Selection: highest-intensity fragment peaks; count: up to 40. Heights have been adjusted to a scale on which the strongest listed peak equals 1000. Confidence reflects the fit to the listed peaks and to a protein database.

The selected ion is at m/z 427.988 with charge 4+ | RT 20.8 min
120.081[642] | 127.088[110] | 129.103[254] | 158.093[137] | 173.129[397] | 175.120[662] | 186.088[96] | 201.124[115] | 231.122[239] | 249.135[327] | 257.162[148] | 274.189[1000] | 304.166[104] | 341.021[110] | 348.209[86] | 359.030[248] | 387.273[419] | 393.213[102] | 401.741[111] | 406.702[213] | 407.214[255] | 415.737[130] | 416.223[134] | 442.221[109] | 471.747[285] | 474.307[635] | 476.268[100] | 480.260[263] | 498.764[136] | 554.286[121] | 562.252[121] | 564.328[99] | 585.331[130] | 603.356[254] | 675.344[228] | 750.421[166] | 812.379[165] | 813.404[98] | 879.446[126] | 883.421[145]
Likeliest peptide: KHVQLSHEFESLVR [firm]
Molecular formula: C76H121N23O22
Intensity explained: 64%
Cleavages seen: 7 of 13
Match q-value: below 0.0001
Species: Homo sapiens
Observed mass: 1707.923 Da
Residues the ladder does not order: K1-H7
Labelled peaks:
mz,ion
175.120,y1 +R
274.189,y2 +V
387.273,y3 +L
474.307,y4 +S
603.356,y5 +E
750.421,y6 +F
415.737,b7(2+)
480.260,b8(2+) +E
158.093,y1-NH3
257.162,y2-NH3
585.331,y5-H2O
249.135,b2-NH3
348.209,b3-NH3
476.268,b4-NH3
471.747,b8-NH3(2+)
173.129,int. LS-CO
201.124,int. LS
120.081,immonium F

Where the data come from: The sample was taken from Homo sapiens. Pediatric focal segmental glomerulosclerosis patients were compared by steroid response to find proteins and pathways linked to steroid resistance. Formalin-fixed paraffin-embedded renal biopsies from steroid-sensitive and steroid-resistant patients were profiled by label-free LC-MS/MS proteomics. The sample: material: kidney biopsy, formalin-fixed paraffin-embedded; clinical group: focal segmental glomerulosclerosis (children). The digest was prepared with trypsin. The instrument was Q Exactive HF, and the fragmentation method was HCD.